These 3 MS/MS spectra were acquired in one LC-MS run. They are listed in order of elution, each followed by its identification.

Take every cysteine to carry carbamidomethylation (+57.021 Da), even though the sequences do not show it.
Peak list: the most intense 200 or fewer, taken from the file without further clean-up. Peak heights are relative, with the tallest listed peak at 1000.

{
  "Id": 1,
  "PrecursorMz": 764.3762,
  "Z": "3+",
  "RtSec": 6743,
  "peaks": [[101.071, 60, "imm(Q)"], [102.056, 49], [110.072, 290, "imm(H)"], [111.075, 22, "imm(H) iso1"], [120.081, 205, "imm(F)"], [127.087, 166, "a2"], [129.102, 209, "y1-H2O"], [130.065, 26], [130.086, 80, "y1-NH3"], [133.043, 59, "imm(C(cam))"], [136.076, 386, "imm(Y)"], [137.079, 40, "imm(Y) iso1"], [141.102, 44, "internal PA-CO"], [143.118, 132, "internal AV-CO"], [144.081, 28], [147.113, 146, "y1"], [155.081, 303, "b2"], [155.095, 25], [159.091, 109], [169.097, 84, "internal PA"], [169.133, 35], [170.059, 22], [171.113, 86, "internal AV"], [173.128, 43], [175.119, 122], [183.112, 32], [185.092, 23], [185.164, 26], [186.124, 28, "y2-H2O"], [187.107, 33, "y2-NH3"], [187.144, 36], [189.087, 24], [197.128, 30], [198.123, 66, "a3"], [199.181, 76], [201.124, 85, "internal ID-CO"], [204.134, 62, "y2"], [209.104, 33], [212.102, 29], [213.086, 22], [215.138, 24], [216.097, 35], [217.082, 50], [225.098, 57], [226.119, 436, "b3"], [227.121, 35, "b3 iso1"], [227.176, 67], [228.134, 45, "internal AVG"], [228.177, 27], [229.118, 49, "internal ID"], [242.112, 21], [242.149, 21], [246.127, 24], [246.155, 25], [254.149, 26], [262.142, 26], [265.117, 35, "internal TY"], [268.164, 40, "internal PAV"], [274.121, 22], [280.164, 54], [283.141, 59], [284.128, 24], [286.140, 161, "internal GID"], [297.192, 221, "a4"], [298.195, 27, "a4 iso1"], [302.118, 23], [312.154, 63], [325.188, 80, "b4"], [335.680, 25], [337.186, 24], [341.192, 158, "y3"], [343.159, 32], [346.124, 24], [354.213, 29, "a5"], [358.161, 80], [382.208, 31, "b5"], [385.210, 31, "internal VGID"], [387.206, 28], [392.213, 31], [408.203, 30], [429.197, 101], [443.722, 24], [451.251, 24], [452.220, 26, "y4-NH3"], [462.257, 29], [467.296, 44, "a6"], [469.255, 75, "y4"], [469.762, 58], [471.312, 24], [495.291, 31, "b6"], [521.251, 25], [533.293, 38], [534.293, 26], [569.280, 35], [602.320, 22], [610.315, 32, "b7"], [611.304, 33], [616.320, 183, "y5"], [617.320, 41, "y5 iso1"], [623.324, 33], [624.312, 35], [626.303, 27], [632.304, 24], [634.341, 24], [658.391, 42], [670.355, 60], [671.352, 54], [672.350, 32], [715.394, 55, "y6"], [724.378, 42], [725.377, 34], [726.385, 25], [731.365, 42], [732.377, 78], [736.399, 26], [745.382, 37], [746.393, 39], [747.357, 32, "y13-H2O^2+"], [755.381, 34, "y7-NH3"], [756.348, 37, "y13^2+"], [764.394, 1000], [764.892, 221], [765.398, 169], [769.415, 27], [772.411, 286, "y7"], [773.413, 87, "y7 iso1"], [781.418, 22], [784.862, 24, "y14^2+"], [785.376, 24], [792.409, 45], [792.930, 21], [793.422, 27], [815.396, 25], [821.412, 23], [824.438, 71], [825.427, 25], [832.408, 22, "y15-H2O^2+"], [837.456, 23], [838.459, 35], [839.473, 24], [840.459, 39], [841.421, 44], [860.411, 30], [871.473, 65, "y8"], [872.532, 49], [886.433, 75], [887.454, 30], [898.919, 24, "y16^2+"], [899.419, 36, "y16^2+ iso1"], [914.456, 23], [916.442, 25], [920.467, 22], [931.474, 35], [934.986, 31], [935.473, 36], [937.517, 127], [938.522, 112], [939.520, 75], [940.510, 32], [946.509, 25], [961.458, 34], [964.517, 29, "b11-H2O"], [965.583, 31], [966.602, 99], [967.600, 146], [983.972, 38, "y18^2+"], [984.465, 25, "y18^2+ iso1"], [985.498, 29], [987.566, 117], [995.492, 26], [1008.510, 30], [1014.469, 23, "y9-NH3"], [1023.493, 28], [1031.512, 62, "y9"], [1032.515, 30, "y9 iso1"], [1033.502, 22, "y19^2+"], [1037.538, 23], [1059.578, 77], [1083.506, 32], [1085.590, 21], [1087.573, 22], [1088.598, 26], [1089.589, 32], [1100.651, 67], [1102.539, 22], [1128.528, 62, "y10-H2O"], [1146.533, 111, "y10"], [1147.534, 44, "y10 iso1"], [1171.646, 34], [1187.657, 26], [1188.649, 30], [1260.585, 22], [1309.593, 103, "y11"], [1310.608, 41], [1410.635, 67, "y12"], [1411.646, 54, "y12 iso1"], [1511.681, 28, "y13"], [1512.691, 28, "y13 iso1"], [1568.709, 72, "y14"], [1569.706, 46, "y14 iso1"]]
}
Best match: GPAVGIDLGTTYS(+27.99)CVGVFQHGK (0.90)
Elemental formula: C101H155N27O32S
From protein: Heat shock cognate 71 kDa protein (Hspa8, P63017)
Precursor neutral mass: 2290.107 Da

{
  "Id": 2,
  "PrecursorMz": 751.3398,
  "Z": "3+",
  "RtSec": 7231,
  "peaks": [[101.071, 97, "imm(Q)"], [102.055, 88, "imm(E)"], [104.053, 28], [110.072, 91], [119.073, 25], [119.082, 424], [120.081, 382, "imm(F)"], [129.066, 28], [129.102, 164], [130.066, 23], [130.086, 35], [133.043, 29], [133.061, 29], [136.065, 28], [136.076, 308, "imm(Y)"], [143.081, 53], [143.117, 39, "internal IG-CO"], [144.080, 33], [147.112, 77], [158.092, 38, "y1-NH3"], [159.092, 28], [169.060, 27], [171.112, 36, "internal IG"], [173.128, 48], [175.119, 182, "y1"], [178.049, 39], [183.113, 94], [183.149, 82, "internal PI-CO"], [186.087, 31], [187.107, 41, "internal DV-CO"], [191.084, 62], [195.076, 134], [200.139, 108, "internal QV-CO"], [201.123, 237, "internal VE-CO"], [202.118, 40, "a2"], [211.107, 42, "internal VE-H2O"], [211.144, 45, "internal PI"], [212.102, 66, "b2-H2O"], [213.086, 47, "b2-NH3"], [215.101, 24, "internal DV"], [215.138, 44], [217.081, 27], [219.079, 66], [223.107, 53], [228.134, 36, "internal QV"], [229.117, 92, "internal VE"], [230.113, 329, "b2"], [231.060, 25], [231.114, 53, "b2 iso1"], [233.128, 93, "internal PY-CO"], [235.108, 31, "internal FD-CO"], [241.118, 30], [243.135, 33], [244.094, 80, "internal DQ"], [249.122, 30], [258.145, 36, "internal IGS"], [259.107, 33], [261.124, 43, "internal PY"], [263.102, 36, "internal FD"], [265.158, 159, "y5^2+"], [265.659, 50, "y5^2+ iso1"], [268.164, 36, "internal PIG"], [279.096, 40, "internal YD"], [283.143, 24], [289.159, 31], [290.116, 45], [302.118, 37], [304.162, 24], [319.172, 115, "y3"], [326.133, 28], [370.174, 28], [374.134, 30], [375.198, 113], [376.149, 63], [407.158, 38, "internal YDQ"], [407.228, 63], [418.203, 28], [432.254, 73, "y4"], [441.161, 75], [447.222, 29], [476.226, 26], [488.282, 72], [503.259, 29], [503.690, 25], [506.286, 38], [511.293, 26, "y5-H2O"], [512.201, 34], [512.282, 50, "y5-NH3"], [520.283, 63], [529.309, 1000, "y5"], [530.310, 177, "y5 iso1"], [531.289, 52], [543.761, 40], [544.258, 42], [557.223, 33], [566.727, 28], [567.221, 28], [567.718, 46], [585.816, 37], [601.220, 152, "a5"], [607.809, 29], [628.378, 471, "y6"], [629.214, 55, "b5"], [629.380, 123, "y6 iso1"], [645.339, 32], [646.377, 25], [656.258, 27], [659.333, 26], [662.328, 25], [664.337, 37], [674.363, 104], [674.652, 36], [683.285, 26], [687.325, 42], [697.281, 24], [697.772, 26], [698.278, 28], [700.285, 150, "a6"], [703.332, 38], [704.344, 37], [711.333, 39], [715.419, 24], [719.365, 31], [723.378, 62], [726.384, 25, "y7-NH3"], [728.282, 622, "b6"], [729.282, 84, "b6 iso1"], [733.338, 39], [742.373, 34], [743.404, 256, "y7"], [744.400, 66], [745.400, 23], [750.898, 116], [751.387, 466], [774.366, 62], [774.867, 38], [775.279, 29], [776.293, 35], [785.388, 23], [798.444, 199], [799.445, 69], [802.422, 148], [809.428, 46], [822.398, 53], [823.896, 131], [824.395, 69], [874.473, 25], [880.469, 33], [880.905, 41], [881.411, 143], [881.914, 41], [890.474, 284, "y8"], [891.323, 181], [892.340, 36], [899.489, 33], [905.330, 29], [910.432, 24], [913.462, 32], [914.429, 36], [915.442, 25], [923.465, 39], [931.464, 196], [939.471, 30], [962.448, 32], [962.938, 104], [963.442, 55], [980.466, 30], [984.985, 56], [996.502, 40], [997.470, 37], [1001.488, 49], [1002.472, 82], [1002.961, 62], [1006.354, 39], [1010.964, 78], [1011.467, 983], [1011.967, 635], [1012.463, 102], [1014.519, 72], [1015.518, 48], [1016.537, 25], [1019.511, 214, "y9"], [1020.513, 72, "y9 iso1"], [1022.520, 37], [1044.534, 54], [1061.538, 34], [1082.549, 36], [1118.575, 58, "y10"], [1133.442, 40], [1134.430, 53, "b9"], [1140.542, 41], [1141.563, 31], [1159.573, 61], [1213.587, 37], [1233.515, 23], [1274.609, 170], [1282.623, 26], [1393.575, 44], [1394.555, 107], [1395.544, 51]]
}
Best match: TQPYDVYDQVEFDVPIGSR + an aluminium ion in place of three protons (+23.958 Da) (site open) (0.90)
From protein: NADH dehydrogenase [ubiquinone] iron-sulfur protein 2, mitochondrial (Ndufs2, Q91WD5)
Precursor neutral mass: 2250.998 Da

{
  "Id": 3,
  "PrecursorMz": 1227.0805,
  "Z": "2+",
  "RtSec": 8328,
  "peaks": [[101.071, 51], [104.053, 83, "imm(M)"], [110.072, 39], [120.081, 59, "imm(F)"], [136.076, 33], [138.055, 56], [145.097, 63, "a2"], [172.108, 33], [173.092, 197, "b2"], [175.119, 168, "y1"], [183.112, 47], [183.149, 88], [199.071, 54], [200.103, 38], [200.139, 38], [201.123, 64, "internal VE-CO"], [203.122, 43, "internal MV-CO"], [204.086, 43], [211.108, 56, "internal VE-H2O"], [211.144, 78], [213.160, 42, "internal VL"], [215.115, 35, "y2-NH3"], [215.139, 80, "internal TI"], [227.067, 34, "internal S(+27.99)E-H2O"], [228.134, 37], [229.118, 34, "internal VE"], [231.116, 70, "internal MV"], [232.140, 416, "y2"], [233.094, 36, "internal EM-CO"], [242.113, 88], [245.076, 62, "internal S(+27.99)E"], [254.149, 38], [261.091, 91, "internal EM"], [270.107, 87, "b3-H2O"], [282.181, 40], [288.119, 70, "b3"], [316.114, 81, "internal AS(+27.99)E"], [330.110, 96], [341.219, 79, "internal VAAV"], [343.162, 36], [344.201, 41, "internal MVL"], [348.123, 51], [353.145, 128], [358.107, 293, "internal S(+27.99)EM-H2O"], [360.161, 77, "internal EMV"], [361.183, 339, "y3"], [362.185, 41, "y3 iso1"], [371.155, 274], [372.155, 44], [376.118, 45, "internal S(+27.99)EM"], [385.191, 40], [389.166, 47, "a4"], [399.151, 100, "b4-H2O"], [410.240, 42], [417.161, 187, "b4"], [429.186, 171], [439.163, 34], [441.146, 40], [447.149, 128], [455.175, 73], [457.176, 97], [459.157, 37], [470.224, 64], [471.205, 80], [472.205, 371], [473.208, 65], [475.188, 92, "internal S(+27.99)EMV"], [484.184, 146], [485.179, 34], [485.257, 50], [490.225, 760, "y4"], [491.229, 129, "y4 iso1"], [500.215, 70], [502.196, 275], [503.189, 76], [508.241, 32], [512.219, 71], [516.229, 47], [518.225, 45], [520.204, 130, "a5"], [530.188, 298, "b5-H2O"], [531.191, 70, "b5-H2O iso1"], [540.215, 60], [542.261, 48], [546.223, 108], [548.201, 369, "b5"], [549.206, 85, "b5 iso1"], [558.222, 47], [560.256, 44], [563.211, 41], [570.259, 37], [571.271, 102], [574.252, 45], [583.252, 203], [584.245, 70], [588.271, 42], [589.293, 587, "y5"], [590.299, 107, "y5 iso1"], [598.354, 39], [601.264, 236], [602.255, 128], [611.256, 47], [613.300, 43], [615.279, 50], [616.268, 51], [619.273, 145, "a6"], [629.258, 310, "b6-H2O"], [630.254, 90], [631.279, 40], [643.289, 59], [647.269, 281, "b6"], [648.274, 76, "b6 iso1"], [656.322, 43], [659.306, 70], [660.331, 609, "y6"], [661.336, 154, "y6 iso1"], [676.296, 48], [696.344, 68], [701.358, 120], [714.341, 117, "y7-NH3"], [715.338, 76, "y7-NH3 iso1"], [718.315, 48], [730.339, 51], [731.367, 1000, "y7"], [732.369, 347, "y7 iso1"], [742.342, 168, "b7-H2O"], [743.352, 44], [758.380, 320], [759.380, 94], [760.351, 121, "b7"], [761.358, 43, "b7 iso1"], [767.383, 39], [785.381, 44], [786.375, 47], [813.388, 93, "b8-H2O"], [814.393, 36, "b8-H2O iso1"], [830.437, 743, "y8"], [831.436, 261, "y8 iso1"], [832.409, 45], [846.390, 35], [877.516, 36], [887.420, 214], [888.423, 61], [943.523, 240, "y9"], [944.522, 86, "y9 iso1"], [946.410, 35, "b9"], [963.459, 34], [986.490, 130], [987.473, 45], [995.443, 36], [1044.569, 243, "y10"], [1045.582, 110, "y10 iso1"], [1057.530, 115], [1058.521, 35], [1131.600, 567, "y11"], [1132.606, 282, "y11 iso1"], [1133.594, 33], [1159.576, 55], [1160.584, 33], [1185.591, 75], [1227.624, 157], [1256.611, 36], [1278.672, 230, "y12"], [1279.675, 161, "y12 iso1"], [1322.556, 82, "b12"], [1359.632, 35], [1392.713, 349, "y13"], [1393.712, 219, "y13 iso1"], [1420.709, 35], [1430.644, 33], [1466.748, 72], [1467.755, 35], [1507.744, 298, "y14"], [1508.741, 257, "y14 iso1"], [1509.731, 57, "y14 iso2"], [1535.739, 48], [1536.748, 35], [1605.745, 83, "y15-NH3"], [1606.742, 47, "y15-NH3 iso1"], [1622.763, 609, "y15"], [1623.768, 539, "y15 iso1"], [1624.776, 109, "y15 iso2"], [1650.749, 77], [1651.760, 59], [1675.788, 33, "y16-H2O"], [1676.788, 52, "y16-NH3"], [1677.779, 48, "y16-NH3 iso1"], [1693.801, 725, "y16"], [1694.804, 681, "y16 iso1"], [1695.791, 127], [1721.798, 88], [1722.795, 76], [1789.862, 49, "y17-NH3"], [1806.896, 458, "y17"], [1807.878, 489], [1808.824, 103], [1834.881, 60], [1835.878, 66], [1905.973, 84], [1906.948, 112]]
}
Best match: TAS(+27.99)EMVLADDNFSTIVAAVEEGR (0.85); something unlisted (0.15)
Elemental formula: C103H165N27O40S
Precursor neutral mass: 2452.146 Da

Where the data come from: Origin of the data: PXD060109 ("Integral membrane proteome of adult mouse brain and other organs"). Species sampled: Mus musculus. Membrane preparations extracted with 100 mM Na2CO3 pH 11, pellets solubilized in ComplexioLyte91, short SDS-PAGE, in-gel tryptic digestion; nanoLC C18 reversed-phase, LTQ Orbitrap XL (also Q Exactive HF-X), label-free quantification. Sample details: genotype: wild type; material: heart; extract: integral membrane fraction (carbonate-extracted); time: adult. The protease here was trypsin.